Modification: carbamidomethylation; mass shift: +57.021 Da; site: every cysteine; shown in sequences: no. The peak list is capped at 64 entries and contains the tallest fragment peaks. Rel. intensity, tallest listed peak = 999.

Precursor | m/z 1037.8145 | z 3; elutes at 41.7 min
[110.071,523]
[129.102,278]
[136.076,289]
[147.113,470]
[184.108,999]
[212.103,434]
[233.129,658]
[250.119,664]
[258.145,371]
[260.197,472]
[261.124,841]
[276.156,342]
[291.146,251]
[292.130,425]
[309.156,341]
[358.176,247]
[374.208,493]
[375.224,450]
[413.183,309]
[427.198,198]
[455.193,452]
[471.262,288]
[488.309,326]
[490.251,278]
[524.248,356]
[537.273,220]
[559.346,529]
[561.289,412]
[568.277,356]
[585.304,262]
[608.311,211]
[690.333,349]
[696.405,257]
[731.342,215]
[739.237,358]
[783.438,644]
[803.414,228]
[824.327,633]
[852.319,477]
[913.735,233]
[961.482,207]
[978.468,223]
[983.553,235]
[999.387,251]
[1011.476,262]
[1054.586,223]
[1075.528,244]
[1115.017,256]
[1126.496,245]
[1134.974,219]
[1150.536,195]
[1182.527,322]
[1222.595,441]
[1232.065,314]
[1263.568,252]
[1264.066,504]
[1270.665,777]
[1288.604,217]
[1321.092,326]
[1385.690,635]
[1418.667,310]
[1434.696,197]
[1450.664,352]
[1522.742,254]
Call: NPPYLYAM(ox)SYNQMHN(deam)SEATVSHALDIK (favoured); NPPYLYAMSYNQM(ox)HN(deam)SEATVSHALDIK (outside chance)
The fragments leave the site open.
Observed mass: 3110.422 Da
Interpreted peaks (first sequence): 147.113 [y1] | 260.197 [y2] | 375.224 [y3] | 488.309 [y4] | 559.346 [y5] | 696.405 [y6] | 783.438 [y7] | 983.553 [y9] | 1054.586 [y10] | 1270.665 [y12] | 1385.690 [y13] | 1522.742 [y14] | 1182.527 [y21++] | 1264.066 [y22++] | 1450.664 [y25++] | 212.103 [b2] | 309.156 [b3] | 585.304 [b5] | 129.102 [y1-H2O] | 1150.536 [y21-CH4SO++] | 1232.065 [y22-CH4SO++] | 1418.667 [y25-CH4SO++] | 291.146 [b3-H2O] | 292.130 [b3-NH3] | 455.193 [b4-NH3] | 568.277 [b5-NH3] | 731.342 [b6-NH3] | 184.108 [a2] | 233.129 [int. PY-CO] | 261.124 [int. PY] | 358.176 [int. PPY] | 374.208 [int. PYL] | 471.262 [int. PPYL] | 537.273 [int. PYLY] | 608.311 [int. PYLYA] | 110.071 [imm H] | 136.076 [imm Y]

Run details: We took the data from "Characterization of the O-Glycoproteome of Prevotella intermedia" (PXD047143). In terms of species, the sample is from Prevotella intermedia ATCC 25611 = DSM 20706. Proteolysis was carried out with trypsin. Analysis was carried out on Orbitrap Fusion Lumos.